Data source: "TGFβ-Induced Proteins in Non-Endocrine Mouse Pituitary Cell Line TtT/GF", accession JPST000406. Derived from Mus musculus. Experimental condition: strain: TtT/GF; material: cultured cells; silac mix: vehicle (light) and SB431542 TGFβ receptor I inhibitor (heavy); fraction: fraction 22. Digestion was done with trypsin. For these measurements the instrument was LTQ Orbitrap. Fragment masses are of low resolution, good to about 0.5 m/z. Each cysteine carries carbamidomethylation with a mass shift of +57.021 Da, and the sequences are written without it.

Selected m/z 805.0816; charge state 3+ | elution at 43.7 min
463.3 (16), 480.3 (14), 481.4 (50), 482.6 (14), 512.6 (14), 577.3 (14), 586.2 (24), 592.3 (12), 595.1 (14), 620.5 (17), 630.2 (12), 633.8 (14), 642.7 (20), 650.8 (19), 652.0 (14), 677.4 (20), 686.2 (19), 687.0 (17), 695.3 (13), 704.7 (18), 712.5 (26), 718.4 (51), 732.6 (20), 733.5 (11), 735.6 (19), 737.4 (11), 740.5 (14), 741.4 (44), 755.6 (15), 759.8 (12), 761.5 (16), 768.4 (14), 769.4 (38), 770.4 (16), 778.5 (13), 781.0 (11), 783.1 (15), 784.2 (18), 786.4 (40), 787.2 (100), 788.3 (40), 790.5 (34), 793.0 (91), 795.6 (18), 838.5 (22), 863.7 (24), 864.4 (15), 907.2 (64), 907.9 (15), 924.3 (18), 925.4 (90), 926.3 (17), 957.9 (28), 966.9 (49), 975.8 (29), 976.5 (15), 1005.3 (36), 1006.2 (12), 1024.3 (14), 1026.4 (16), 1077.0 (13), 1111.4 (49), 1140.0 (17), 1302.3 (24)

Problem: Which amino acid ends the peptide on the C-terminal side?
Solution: K, lysine.

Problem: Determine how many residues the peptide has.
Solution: Its length is 22 residues.

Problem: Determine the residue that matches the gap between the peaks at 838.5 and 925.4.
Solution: The step is 86.9; serine (S) has residue mass 87.0 and matches it.

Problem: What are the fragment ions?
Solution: 481.4 y4; 737.4 y6; 838.5 y7; 925.4 y8; 1111.4 y10; 704.7 y13++; 790.5 y15++; 863.7 y16++; 907.2 y17++; 1026.4 y19++; 1077.0 y20++; 718.4 y20+++; 1005.3 b9; 595.1 b11++; 1302.3 b12; 695.3 b13++; 966.9 b18++; 592.3 y5-NH3; 957.9 b18-H2O++; 926.3 y8 isotope; 1006.2 b9 isotope

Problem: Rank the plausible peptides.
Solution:
- METTHSFGNPSISVSTQQPPK(+6)K(+6) (almost certain)

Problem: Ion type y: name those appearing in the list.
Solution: y4, y6, y7, y8, y10, y13, y15, y16, y17, y19 and y20.

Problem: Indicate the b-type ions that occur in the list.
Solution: b9, b11, b12, b13 and b18.

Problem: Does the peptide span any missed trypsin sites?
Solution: No.